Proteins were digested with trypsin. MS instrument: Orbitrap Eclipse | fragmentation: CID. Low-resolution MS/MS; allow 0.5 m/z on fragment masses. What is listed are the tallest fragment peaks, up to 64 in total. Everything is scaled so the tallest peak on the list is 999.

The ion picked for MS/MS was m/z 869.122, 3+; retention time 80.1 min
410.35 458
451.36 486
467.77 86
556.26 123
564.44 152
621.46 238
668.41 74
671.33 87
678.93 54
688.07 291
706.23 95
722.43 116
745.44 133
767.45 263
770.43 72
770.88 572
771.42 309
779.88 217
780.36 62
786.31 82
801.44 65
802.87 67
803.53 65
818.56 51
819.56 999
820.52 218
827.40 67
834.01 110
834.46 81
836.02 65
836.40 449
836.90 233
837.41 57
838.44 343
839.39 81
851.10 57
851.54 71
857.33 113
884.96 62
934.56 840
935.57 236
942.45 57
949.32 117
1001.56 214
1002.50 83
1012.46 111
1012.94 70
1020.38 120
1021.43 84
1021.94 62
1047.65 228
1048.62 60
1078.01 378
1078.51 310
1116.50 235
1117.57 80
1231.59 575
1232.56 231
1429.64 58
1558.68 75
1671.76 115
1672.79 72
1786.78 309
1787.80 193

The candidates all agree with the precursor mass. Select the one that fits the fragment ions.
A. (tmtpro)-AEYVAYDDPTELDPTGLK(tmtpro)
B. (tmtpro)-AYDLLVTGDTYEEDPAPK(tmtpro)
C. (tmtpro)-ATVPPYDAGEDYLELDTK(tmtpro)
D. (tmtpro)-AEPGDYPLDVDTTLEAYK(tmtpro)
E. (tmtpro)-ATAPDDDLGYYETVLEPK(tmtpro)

A
Matches among the b and y ions: 22 for A, 2 for B, 8 for C, 4 for D and 1 for E.

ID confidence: high, 99%
Peak labels:
| m/z | ion |
|---|---|
| 410.35 | y(5)++ |
| 451.36 | y(1) |
| 467.77 | y(6)++ |
| 564.44 | y(2) |
| 621.46 | y(3) |
| 668.41 | b(3) |
| 678.93 | y(10)-H2O++ |
| 688.07 | y(10)++ |
| 722.43 | y(4) |
| 745.44 | y(11)++ |
| 767.45 | b(4) |
| 770.88 | b(11)-H2O++ |
| 779.88 | b(11)++ |
| 801.44 | y(5)-H2O |
| 802.87 | y(12)++ |
| 819.56 | y(5) |
| 827.40 | b(12)-H2O++ |
| 836.40 | b(12)++ |
| 838.44 | b(5) |
| 839.39 | b(5) iso1 |
| 934.56 | y(6) |
| 935.57 | y(6) iso1 |
| 942.45 | b(14)++ |
| 1001.56 | b(6) |
| 1002.50 | b(6) iso1 |
| 1012.46 | b(16)-H2O++ |
| 1047.65 | y(7) |
| 1048.62 | y(7) iso1 |
| 1078.01 | b(17)++ |
| 1116.50 | b(7) |
| 1117.57 | b(7) iso1 |
| 1231.59 | b(8) |
| 1232.56 | b(8) iso1 |
| 1429.64 | b(10) |
| 1558.68 | b(11) |
| 1671.76 | b(12) |
| 1672.79 | b(12) iso1 |
| 1786.78 | b(13) |
| 1787.80 | b(13) iso1 |